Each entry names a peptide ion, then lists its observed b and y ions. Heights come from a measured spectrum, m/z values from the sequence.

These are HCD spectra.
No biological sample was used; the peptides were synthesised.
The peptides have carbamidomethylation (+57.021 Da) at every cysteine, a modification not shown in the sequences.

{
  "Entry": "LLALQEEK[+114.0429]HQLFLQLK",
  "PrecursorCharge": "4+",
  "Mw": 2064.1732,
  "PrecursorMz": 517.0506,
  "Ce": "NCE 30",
  "ms2": [[147.113,17,"y_1"],[227.175,52,"b_2"],[260.197,18,"y_2"],[298.213,21,"b_3"],[388.255,11,"y_3"],[411.297,3,"b_4"],[445.279,3,"y_7++"],[501.340,22,"y_4"],[513.808,14,"y_8++"],[552.302,23,"y_12+++"],[589.997,60,"y_13+++"],[613.676,75,"y_14+++"],[634.877,27,"y_9++"],[648.408,39,"y_5"],[651.370,42,"y_15+++"],[652.852,4,"b_10++"],[699.399,27,"y_10++"],[761.492,22,"y_6"],[763.920,97,"y_11++"],[827.949,100,"y_12++"],[884.491,48,"y_13++"],[889.551,13,"y_7"],[920.010,24,"y_14++"],[1026.609,9,"y_8"]]
}

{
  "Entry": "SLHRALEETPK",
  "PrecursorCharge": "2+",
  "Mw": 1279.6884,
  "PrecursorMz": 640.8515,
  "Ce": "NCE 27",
  "ms2": [[147.113,8,"y_1"],[201.123,2,"b_2"],[244.166,100,"y_2"],[338.182,2,"b_3"],[345.213,24,"y_3"],[404.227,1,"b_7++"],[468.749,7,"b_8++"],[474.256,14,"y_4"],[494.283,4,"b_4"],[519.272,14,"b_9++"],[540.793,11,"y_9++"],[565.320,2,"b_5"],[567.799,5,"b_10++"],[597.336,2,"y_10++"],[603.298,4,"y_5"],[678.405,7,"b_6"],[716.383,1,"y_6"],[787.420,2,"y_7"],[807.447,20,"b_7"],[936.490,28,"b_8"],[943.521,2,"y_8"],[1037.537,63,"b_9"],[1080.580,1,"y_9"]]
}

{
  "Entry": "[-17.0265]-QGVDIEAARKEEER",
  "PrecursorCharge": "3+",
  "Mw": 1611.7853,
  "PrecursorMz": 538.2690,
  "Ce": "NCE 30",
  "ms2": [[169.061,1,"b_2"],[175.119,7,"y_1"],[268.129,7,"b_3"],[304.162,3,"y_2"],[383.156,30,"b_4"],[423.725,3,"y_6++"],[459.244,9,"y_7++"],[494.762,35,"y_8++"],[496.240,4,"b_5"],[559.283,100,"y_9++"],[562.247,2,"y_4"],[615.826,33,"y_10++"],[625.283,2,"b_6"],[673.339,43,"y_11++"],[690.342,2,"y_5"],[722.873,1,"y_12++"],[751.384,2,"y_13++"],[846.443,2,"y_6"]]
}

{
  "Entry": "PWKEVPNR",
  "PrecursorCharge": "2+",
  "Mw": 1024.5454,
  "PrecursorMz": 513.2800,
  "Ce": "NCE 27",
  "ms2": [[175.119,6,"y_1"],[284.139,59,"b_2"],[371.714,10,"y_6++"],[386.215,21,"y_3"],[412.234,9,"b_3"],[464.754,41,"y_7++"],[485.283,23,"y_4"],[541.277,9,"b_4"],[614.326,55,"y_5"],[640.345,9,"b_5"],[742.421,100,"y_6"],[928.500,17,"y_7"]]
}

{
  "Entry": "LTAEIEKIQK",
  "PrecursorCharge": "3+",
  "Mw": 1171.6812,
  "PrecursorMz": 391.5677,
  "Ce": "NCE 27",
  "ms2": [[147.113,13,"y_1"],[215.139,18,"b_2"],[275.171,8,"y_2"],[379.742,18,"y_6++"],[388.255,10,"y_3"],[415.219,5,"b_4"],[444.263,27,"y_7++"],[479.782,79,"y_8++"],[516.350,14,"y_4"],[530.306,100,"y_9++"],[645.393,29,"y_5"],[758.477,32,"y_6"],[785.440,3,"b_7"],[887.520,24,"y_7"],[958.557,2,"y_8"]]
}

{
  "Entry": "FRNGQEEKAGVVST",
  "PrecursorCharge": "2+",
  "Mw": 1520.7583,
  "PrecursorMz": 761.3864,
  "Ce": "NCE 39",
  "ms2": [[120.066,12,"y_1"],[207.098,23,"y_2"],[304.177,17,"b_2"],[475.241,13,"b_4"],[495.244,10,"b_8++"],[530.762,19,"b_9++"],[559.273,41,"b_10++"],[603.300,30,"b_5"],[608.807,8,"b_11++"],[732.342,52,"b_6"],[861.385,100,"b_7"],[989.480,31,"b_8"],[1060.517,10,"b_9"],[1117.538,18,"b_10"],[1216.607,7,"b_11"]]
}

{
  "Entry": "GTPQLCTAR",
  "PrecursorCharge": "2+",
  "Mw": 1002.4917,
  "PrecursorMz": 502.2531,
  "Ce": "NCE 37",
  "ms2": [[159.076,9,"b_2"],[175.119,14,"y_1"],[246.156,5,"y_2"],[254.121,2,"y_4++"],[347.204,10,"y_3"],[374.692,1,"y_6++"],[423.219,32,"y_7++"],[507.234,39,"y_4"],[620.318,100,"y_5"],[748.377,69,"y_6"],[758.350,1,"b_7"],[845.430,46,"y_7"]]
}

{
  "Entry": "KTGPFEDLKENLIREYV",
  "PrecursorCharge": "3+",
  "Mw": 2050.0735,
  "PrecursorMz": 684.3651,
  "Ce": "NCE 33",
  "ms2": [[118.086,27,"y_1"],[230.150,32,"b_2"],[281.150,18,"y_2"],[287.171,9,"b_3"],[531.293,9,"b_5"],[566.293,59,"y_4"],[573.295,18,"b_10++"],[582.325,36,"y_9++"],[638.867,45,"y_10++"],[660.335,14,"b_6"],[679.377,100,"y_5"],[686.859,5,"b_12++"],[696.380,5,"y_11++"],[743.401,9,"b_13++"],[760.901,9,"y_12++"],[775.362,68,"b_7"],[792.461,32,"y_6"],[821.452,5,"b_14++"],[834.436,9,"y_13++"],[882.962,23,"y_14++"],[885.973,5,"b_15++"],[888.446,36,"b_8"],[906.504,68,"y_7"],[911.473,68,"y_15++"],[961.997,59,"y_16++"],[967.505,9,"b_16++"],[1016.541,9,"b_9"],[1035.547,86,"y_8"],[1163.642,18,"y_9"],[1276.726,5,"y_10"]]
}

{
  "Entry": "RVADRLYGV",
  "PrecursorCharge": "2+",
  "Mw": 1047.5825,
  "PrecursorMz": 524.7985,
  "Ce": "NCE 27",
  "ms2": [[118.086,8,"y_1"],[175.108,28,"y_2"],[299.675,20,"b_5++"],[338.171,12,"y_3"],[356.217,10,"b_6++"],[437.748,17,"b_7++"],[442.241,100,"b_4"],[466.259,21,"b_8++"],[607.356,95,"y_5"],[722.383,6,"y_6"],[793.420,21,"y_7"],[892.489,35,"y_8"]]
}

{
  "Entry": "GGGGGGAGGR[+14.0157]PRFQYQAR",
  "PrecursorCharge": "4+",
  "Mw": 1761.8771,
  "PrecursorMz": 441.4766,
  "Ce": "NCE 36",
  "ms2": [[115.050,61,"b_2"],[172.072,17,"b_3"],[175.119,20,"y_1"],[229.093,6,"b_4"],[246.156,5,"y_2"],[374.215,5,"y_3"],[412.563,1,"y_9+++"],[450.578,26,"y_11+++"],[474.257,31,"y_12+++"],[476.247,1,"b_12++"],[493.264,61,"y_13+++"],[512.271,100,"y_14+++"],[531.278,91,"y_15+++"],[533.283,34,"y_8++"],[537.278,10,"y_4"],[550.285,66,"y_16+++"],[569.292,4,"y_17+++"],[665.337,6,"y_5"],[675.363,3,"y_11++"],[796.414,1,"y_15++"],[812.405,8,"y_6"],[951.487,1,"b_12"]]
}

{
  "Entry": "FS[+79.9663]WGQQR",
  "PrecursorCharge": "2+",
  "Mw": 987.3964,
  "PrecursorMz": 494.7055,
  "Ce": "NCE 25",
  "ms2": [[175.119,12,"y_1"],[303.178,12,"y_2"],[315.074,22,"b_2"],[337.672,9,"y_5++"],[431.236,13,"y_3"],[488.258,100,"y_4"],[674.337,59,"y_5"],[841.335,20,"y_6"]]
}

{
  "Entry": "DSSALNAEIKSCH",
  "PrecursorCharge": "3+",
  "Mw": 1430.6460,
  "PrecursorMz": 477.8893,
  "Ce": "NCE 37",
  "ms2": [[156.077,100,"y_1"],[203.066,10,"b_2"],[266.121,2,"y_4++"],[316.107,7,"y_2"],[387.184,2,"y_6++"],[403.139,21,"y_3"],[422.703,8,"y_7++"],[479.724,12,"y_8++"],[531.234,19,"y_4"],[536.266,6,"y_9++"],[571.785,2,"y_10++"],[615.301,2,"y_11++"],[644.318,14,"y_5"],[773.361,9,"y_6"],[844.398,10,"y_7"],[958.441,7,"y_8"]]
}

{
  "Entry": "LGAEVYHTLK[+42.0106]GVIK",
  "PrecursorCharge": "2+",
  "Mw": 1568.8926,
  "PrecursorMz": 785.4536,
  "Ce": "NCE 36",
  "ms2": [[147.113,100,"y_1"],[171.113,80,"b_2"],[242.150,63,"b_3"],[260.197,62,"y_2"],[359.265,9,"y_3"],[371.193,59,"b_4"],[416.287,38,"y_4"],[469.295,20,"y_8++"],[470.261,10,"b_5"],[550.827,11,"y_9++"],[586.392,40,"y_5"],[600.361,4,"y_10++"],[606.325,4,"b_11++"],[633.324,4,"b_6"],[699.476,35,"y_6"],[728.912,9,"y_13++"],[770.383,25,"b_7"],[800.524,69,"y_7"],[871.431,38,"b_8"],[937.583,66,"y_8"],[984.515,19,"b_9"],[1100.646,60,"y_9"],[1154.620,14,"b_10"],[1199.715,13,"y_10"],[1211.642,45,"b_11"],[1310.710,22,"b_12"],[1328.757,3,"y_11"]]
}

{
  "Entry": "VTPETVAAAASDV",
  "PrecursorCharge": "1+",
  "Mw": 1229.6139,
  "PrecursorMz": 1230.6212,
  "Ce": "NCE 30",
  "ms2": [[427.219,100,"b_4"],[528.266,51,"b_5"],[627.335,83,"b_6"],[698.372,68,"b_7"],[769.409,80,"b_8"],[840.446,54,"b_9"],[1030.505,20,"y_11"]]
}